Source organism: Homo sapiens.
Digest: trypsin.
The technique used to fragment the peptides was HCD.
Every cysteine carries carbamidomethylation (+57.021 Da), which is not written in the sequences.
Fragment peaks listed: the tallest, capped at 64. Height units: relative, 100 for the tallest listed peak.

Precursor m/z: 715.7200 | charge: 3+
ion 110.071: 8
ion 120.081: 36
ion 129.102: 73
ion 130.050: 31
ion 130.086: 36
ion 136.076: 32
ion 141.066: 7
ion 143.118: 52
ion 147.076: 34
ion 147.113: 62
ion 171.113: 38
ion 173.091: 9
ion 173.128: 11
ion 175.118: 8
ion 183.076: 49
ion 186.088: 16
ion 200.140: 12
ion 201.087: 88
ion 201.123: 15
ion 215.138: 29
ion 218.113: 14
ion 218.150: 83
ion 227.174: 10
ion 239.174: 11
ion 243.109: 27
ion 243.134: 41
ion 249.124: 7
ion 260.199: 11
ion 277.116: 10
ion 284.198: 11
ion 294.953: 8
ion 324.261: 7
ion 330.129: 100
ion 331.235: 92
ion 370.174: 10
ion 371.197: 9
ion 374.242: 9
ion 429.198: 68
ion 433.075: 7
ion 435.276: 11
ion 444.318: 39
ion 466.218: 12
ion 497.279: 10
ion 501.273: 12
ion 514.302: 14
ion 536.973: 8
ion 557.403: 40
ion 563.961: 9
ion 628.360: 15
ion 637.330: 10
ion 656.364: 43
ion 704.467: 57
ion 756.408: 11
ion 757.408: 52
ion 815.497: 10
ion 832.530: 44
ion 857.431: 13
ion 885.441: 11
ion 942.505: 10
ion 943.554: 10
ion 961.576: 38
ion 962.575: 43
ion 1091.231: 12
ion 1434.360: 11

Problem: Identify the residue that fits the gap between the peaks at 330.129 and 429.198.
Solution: The residue matching the gap of 99.069 is valine (V), residue mass 99.068.

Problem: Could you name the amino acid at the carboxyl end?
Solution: K = lysine.

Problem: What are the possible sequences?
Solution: [Acetyl]-SAEVKVTGQNQEQFLLLAK (99%)

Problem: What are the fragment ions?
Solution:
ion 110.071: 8 ?
ion 120.081: 36 immonium F
ion 129.102: 73 y1-H2O
ion 130.050: 31 b1
ion 130.086: 36 y1-NH3
ion 136.076: 32 ?
ion 141.066: 7 ?
ion 143.118: 52 ?
ion 147.076: 34 ?
ion 147.113: 62 y1
ion 171.113: 38 ?
ion 173.091: 9 a2
ion 173.128: 11 ?
ion 175.118: 8 ?
ion 183.076: 49 b2-H2O
ion 186.088: 16 int(GQ)
ion 200.140: 12 y2-H2O
ion 201.087: 88 b2
ion 201.123: 15 y2-NH3
ion 215.138: 29 ?
ion 218.113: 14 ?
ion 218.150: 83 y2
ion 227.174: 10 int(LL)
ion 239.174: 11 ?
ion 243.109: 27 int(QN)
ion 243.134: 41 ?
ion 249.124: 7 ?
ion 260.199: 11 ?
ion 277.116: 10 ?
ion 284.198: 11 ?
ion 294.953: 8 ?
ion 324.261: 7 ?
ion 330.129: 100 b3
ion 331.235: 92 y3
ion 370.174: 10 ?
ion 371.197: 9 ?
ion 374.242: 9 int(FLL)
ion 429.198: 68 b4
ion 433.075: 7 ?
ion 435.276: 11 ?
ion 444.318: 39 y4
ion 466.218: 12 ?
ion 497.279: 10 ?
ion 501.273: 12 ?
ion 514.302: 14 ?
ion 536.973: 8 ?
ion 557.403: 40 y5
ion 563.961: 9 ?
ion 628.360: 15 ?
ion 637.330: 10 ?
ion 656.364: 43 b6
ion 704.467: 57 y6
ion 756.408: 11 ?
ion 757.408: 52 b7
ion 815.497: 10 y7-NH3
ion 832.530: 44 y7
ion 857.431: 13 ?
ion 885.441: 11 ?
ion 942.505: 10 ?
ion 943.554: 10 y8-H2O
ion 961.576: 38 y8
ion 962.575: 43 y8 13C
ion 1091.231: 12 ?
ion 1434.360: 11 ?